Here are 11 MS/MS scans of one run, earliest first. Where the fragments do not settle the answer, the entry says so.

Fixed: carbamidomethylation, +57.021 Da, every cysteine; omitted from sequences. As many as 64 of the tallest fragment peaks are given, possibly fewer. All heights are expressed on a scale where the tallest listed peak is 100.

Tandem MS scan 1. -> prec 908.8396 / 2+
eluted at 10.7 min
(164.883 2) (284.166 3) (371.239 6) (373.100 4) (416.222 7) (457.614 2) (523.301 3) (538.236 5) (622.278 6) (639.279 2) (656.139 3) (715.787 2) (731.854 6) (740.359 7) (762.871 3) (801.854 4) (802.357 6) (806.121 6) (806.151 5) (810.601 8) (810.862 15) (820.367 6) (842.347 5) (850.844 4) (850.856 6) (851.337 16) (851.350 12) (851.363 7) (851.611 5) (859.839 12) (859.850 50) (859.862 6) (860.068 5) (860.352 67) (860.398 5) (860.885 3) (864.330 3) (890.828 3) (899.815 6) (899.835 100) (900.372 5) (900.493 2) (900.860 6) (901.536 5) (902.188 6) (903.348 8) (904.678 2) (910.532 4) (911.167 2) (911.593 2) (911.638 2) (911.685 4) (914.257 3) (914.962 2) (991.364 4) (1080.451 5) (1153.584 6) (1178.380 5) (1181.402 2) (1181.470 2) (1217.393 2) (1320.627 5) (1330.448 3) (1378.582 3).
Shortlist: unidentified

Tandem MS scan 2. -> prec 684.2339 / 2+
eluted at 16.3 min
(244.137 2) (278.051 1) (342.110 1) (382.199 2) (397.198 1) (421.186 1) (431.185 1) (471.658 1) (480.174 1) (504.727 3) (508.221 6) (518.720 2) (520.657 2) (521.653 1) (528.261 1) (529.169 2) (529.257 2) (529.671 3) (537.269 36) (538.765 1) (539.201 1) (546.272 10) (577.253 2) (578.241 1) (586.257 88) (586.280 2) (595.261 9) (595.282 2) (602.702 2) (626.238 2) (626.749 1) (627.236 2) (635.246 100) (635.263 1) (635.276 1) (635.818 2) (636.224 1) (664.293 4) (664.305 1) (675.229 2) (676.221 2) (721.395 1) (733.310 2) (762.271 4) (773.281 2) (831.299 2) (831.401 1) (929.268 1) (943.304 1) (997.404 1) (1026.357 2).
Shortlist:
1. YFQS[Phospho]PS[Phospho]RS[Phospho]R | 0.90
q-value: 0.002
Annotated peaks: 244.14 y2-H3PO4; 421.19 b3-H2O; 480.17 y7-H3PO4²⁺; 508.22 b4-H3PO4; 520.66 y7-NH3²⁺; 529.17 y7²⁺; 602.70 y8²⁺; 635.25 p-H3PO4²⁺; 664.29 y5-H3PO4; 675.23 p-H2O²⁺; 762.27 y5; 831.30 y6-H3PO4; 929.27 y6; 1026.36 b7

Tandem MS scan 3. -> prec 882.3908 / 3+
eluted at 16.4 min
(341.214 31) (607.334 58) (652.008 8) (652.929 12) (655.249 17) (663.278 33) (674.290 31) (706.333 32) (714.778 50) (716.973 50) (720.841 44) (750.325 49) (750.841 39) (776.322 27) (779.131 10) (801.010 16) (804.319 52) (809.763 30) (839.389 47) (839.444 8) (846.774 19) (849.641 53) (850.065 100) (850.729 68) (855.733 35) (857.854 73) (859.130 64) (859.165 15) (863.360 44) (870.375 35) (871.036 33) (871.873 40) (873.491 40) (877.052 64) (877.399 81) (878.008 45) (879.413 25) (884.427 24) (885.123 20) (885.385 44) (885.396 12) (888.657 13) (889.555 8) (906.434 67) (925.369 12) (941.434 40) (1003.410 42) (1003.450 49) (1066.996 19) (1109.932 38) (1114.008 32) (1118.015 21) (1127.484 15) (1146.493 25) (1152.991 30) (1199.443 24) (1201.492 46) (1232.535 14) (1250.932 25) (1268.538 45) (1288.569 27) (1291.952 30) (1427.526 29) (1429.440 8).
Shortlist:
1. PSGEGSFSKPGDGGSPS[Phospho]KPSDHEPPK | 0.40
2. PSGEGSFSKPGDGGS[Phospho]PSKPSDHEPPK | 0.10
3. PSGEGSFSKPGDGGSPSKPS[Phospho]DHEPPK | 0.05
Annotated peaks, taking the likeliest candidate: 341.21 y3; 674.29 b15²⁺; 750.33 y14²⁺; 870.38 b18²⁺; 877.40 b9; 906.43 y8; 1146.49 b12; 1152.99 b23²⁺; 1201.49 b24²⁺

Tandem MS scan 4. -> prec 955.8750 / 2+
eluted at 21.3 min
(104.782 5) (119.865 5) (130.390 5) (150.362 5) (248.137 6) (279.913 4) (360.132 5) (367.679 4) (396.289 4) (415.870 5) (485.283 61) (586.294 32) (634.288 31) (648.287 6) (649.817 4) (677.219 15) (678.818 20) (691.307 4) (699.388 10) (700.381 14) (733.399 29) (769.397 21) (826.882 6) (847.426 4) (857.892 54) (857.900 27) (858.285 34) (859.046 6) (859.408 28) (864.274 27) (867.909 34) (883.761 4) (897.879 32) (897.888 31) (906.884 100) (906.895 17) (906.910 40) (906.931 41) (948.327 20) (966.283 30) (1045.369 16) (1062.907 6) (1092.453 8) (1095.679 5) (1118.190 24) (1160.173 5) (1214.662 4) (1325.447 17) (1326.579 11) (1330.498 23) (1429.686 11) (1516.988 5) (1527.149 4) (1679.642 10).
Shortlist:
1. RVTNDIS[Phospho]PES[Phospho]S[Phospho]PGVGR | 0.65
Annotated peaks: 485.28 y5; 586.29 b5; 699.39 b6; 906.88 p-H3PO4²⁺; 948.33 y8; 1045.37 y9; 1092.45 b9; 1325.45 y11; 1679.64 b14

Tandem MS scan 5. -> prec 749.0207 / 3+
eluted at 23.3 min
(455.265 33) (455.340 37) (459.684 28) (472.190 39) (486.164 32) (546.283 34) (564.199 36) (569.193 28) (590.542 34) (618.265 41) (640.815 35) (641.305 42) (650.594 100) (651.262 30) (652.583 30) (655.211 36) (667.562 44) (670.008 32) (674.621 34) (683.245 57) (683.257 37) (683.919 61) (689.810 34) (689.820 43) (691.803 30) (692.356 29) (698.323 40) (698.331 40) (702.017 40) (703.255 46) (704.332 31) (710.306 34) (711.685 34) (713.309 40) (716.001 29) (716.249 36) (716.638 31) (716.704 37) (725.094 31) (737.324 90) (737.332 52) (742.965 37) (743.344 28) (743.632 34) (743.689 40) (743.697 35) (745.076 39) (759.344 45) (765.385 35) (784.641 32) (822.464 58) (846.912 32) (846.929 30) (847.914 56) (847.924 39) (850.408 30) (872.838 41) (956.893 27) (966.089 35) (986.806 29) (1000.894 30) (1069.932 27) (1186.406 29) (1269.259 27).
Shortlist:
1. PEEGRPVVSGTGNDITT[Phospho]PPNK | 0.60
2. PEEGRPVVSGTGNDIT[Phospho]TPPNK | 0.05
Annotated peaks, taking the likeliest candidate: 455.27 y4; 546.28 b11-H2O²⁺; 618.27 y5-H2O; 640.82 b13²⁺; 689.82 b14-NH3²⁺; 698.33 b14²⁺; 737.32 y6; 743.34 p-NH3³⁺; 765.39 b7; 846.91 b17-H3PO4²⁺; 850.41 y7

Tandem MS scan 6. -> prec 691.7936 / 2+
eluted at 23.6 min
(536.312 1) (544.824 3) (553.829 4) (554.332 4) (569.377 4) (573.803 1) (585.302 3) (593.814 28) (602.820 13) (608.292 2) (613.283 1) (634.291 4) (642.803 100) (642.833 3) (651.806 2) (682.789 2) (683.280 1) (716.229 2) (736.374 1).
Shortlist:
1. S[Phospho]RS[Phospho]RS[Phospho]PLAIR | 0.65
Annotated peaks: 569.38 y5; 608.29 y9²⁺; 642.80 p-H3PO4²⁺; 682.79 p-H2O²⁺; 683.28 p-NH3²⁺; 716.23 b5-H3PO4; 736.37 y6

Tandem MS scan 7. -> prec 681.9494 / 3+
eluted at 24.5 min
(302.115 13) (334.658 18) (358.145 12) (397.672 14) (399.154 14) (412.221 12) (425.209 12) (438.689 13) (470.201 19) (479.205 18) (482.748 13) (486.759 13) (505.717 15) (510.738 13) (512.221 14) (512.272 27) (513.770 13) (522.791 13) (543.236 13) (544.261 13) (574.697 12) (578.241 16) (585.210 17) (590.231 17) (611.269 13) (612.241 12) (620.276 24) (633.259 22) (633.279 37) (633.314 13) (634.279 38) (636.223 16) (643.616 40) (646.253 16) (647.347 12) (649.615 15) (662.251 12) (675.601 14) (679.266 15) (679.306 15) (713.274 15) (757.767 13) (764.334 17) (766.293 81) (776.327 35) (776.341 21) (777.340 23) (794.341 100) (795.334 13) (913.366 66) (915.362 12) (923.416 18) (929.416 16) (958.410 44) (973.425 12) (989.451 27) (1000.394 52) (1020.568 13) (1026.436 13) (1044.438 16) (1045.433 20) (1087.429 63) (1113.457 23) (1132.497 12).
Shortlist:
1. GRENYSSYSSFSS[Phospho]PHMK | 0.95
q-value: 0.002
Annotated peaks: 334.66 y6-H3PO4²⁺; 397.67 b7²⁺; 470.20 b8-H2O²⁺; 479.21 b8²⁺; 620.28 b5; 679.27 y5; 766.29 y6; 776.33 b7-H2O; 794.34 b7; 913.37 y7; 989.45 y9-H3PO4; 1000.39 y8; 1026.44 b9-H2O; 1044.44 b9; 1045.43 b9 isotope; 1087.43 y9; 1113.46 b10-H2O

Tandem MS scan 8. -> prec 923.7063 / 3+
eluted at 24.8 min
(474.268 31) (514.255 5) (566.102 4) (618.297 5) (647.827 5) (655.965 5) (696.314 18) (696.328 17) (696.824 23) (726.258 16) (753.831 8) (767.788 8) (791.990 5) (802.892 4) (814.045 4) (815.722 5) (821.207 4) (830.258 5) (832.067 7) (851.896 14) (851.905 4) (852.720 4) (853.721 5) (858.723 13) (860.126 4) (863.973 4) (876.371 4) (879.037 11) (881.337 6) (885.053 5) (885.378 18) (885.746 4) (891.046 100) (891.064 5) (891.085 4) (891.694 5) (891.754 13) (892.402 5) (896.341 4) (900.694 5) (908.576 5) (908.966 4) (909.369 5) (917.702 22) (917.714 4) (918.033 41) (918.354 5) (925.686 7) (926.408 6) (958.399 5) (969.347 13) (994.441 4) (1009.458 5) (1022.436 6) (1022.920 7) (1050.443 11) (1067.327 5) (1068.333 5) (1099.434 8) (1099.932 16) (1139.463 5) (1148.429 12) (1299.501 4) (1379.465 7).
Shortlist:
1. TRS[Phospho]WDSSS[Phospho]PVDRPEPEAAS[Phospho]PTTR | 0.50
2. T[Phospho]RSWDSSS[Phospho]PVDRPEPEAAS[Phospho]PTTR | 0.10
3. TRS[Phospho]WDS[Phospho]SSPVDRPEPEAAS[Phospho]PTTR | 0.05
Annotated peaks, taking the likeliest candidate: 474.27 y4; 696.31 y12²⁺; 726.26 b5; 753.83 y13²⁺; 767.79 b12²⁺; 802.89 y15-H3PO4²⁺; 851.90 y15²⁺; 891.05 p-H3PO4³⁺; 917.70 p-H2O³⁺; 918.03 p-NH3³⁺; 969.35 b8-H3PO4; 1022.44 y18²⁺; 1067.33 b8; 1068.33 b8 isotope; 1099.43 b19-H3PO4²⁺; 1099.93 b19-H3PO4²⁺ isotope; 1148.43 b19²⁺

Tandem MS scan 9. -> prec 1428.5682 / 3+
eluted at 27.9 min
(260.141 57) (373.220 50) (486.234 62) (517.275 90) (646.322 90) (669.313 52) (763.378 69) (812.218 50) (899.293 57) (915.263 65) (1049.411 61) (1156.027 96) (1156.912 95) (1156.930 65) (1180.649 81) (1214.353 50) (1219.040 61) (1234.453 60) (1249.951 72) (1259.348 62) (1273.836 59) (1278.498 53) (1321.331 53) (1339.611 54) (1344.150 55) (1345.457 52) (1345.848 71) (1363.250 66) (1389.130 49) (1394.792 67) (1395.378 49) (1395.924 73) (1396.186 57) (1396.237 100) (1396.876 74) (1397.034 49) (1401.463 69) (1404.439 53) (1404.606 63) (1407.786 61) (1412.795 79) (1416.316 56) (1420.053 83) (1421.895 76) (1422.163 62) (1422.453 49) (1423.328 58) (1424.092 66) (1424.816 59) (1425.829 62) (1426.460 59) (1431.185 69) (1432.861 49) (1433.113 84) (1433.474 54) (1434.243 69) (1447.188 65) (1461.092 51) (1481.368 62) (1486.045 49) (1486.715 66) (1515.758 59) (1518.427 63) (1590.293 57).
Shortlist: no confident match

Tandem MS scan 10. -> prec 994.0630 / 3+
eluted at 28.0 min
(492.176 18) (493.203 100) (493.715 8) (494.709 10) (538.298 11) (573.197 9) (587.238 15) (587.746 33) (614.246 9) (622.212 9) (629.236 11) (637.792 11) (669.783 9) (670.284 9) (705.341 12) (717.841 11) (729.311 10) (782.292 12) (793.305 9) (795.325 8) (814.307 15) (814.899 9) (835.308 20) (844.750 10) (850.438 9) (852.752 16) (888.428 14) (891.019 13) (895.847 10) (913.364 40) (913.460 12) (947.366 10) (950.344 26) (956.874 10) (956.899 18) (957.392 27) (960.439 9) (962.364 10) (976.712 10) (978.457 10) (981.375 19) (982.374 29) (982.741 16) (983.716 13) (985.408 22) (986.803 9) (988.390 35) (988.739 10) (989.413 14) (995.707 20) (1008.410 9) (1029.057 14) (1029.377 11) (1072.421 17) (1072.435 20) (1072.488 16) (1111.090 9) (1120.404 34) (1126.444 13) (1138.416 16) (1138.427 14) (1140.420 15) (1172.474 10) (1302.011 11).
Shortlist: no peptide assigned

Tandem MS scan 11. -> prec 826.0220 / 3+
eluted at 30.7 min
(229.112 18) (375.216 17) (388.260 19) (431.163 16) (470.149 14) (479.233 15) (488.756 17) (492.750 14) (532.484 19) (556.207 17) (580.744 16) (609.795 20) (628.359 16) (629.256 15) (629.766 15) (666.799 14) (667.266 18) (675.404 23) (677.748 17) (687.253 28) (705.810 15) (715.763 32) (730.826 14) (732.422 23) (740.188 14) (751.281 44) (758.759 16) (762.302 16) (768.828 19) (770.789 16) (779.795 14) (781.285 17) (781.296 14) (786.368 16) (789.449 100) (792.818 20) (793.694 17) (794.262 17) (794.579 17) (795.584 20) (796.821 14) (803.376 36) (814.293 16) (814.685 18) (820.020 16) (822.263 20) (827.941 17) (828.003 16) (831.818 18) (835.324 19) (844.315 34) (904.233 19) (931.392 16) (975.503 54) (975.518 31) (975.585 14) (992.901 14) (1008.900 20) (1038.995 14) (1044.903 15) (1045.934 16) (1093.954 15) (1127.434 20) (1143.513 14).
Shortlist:
1. RAFVEDS[Phospho]EDEDGAGEGGSSLLQK | 0.90
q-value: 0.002
Annotated peaks: 375.22 b3; 388.26 y3; 556.21 b9-H2O²⁺; 580.74 b10-H3PO4²⁺; 609.80 y13²⁺; 675.40 y6; 687.25 b11²⁺; 715.76 b12²⁺; 732.42 y7; 751.28 b13²⁺; 770.79 b14-H2O²⁺; 779.80 b14²⁺; 789.45 y8; 820.02 p-H2O³⁺; 844.32 b15²⁺; 975.52 y10; 992.90 y19-H2O²⁺; 1044.90 b20²⁺

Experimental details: The material is from Homo sapiens. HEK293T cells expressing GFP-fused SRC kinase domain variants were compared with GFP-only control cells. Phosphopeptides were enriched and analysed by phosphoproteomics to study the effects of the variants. The sample: strain: HEK293T; material: cell lysate; extract: TiO2 phosphopeptide enrichment; genotype: GFP only (control). Proteolytic enzyme: trypsin.